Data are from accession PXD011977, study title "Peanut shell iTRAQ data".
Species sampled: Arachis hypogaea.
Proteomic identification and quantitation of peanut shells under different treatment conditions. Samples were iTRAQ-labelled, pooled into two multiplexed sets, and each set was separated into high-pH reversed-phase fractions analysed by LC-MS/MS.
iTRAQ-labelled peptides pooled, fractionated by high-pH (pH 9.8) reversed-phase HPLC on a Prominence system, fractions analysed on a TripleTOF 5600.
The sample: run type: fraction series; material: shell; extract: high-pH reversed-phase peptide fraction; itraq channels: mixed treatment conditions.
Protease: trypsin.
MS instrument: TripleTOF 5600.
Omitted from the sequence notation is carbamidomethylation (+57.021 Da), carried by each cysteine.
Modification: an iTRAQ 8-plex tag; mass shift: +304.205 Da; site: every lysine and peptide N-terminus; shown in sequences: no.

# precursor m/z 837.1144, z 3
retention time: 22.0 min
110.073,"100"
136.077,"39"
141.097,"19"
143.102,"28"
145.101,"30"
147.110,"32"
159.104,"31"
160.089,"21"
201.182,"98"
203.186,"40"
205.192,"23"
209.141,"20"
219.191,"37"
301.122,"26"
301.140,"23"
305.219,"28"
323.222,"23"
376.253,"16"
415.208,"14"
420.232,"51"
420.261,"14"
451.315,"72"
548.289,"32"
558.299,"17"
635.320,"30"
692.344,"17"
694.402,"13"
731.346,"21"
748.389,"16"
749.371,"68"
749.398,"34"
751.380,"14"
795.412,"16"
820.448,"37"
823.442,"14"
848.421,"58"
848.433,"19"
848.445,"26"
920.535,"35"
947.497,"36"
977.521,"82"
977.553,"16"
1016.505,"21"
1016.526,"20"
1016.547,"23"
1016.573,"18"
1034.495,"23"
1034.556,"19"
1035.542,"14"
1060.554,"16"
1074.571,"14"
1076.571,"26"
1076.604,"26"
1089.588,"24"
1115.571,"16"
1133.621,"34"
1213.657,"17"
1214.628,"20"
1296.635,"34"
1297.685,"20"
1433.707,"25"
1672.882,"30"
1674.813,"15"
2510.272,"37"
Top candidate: DGASGGVVSVYHVGPEGWK [firm, 99%]
Modified residues: only the fixed ones; Theoretical neutral mass: 2508.3222 Da; Matched intensity: 41%; Cleavages seen: 16 of 18; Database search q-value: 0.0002; Observed mass: 2508.321 Da; Order not shown by the fragments: G2-A3, G17-W18
Explained peaks: {"110.073": "imm H", "136.077": "imm Y", "420.232": "b1+", "451.315": "y1+", "548.289": "b3+", "635.320": "b4+", "692.344": "b5+", "694.402": "y3+", "731.346": "b6-H2O+", "749.371": "b6+", "795.412": "b14++", "823.442": "y4+", "848.445": "b7+", "947.497": "b8+", "977.521": "y6+", "1016.526": "b9-H2O+", "1034.556": "b9+", "1076.604": "y7+", "1115.571": "b10-H2O+", "1133.621": "b10+", "1213.657": "y8+", "1433.707": "b12+"}